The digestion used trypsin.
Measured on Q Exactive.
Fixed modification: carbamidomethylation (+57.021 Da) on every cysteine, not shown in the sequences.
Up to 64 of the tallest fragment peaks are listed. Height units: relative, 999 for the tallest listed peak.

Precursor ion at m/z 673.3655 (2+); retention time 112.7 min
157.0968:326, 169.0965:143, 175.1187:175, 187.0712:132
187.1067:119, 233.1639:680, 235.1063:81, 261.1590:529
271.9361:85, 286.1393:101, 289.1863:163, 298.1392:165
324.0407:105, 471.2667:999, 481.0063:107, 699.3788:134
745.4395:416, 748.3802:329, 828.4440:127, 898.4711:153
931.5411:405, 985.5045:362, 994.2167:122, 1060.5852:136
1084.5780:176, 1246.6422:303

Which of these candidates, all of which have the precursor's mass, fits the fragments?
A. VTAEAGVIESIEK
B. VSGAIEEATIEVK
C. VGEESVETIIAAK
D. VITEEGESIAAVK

(C)

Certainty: 0.99
Identified fragments: 289.1863 [y3]; 745.4395 [y7]; 931.5411 [y9]; 1060.5852 [y10]; 1246.6422 [y12]; 157.0968 [b2]; 286.1393 [b3]